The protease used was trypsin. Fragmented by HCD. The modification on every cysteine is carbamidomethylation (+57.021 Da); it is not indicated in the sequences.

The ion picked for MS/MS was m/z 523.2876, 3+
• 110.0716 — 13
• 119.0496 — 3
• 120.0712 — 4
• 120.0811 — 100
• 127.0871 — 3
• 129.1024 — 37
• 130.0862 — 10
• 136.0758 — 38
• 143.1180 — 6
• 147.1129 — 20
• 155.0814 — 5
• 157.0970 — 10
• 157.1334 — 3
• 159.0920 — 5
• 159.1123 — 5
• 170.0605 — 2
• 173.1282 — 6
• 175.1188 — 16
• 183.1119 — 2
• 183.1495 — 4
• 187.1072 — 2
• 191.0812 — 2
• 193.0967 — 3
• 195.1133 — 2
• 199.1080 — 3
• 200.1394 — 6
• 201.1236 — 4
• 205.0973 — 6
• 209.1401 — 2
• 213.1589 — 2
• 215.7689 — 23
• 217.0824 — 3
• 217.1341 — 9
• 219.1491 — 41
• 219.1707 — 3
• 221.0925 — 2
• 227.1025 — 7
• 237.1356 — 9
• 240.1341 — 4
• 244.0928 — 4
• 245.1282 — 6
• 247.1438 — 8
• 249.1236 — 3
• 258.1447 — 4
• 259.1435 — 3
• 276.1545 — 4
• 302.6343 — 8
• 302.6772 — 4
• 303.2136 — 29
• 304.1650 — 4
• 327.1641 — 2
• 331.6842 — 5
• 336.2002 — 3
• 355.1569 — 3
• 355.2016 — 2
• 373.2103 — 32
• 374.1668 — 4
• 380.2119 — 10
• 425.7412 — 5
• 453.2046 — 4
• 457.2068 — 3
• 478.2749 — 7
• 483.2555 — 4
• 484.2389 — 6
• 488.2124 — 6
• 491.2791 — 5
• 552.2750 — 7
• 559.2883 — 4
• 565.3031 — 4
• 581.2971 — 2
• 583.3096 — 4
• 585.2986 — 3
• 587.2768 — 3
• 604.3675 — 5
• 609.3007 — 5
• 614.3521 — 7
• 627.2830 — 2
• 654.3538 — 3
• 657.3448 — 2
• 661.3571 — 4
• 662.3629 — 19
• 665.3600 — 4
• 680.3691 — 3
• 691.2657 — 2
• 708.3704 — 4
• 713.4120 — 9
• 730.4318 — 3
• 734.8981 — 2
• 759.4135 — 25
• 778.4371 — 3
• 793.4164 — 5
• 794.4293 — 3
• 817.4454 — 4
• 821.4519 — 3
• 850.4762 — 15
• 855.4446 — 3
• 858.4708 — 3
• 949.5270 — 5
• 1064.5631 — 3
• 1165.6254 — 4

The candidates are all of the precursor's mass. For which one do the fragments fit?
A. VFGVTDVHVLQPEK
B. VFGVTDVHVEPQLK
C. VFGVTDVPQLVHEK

A, i.e. VFGVTDVHVLQPEK.

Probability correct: 99%
Fragment ions: y1 = 147.1129; y2 = 276.1545; y3 = 373.2103; y3 2+ = 187.1072; y5 = 614.3521; y6 = 713.4120; y7 = 850.4762; y7 2+ = 425.7412; y9 = 1064.5631; y10 = 1165.6254; y10 2+ = 583.3096; y12 2+ = 661.3571; y13 2+ = 734.8981; b2 = 247.1438; b3 = 304.1650; b8 = 855.4446; y1-H2O = 129.1024; y1-NH3 = 130.0862; y2-H2O = 258.1447; y3-H2O = 355.2016; y4-H2O = 483.2555; y4-NH3 = 484.2389; a2 = 219.1491; VHV internal = 336.2002; TDVH internal = 453.2046; HVLQ internal = 478.2749; H immonium = 110.0716; F immonium = 120.0811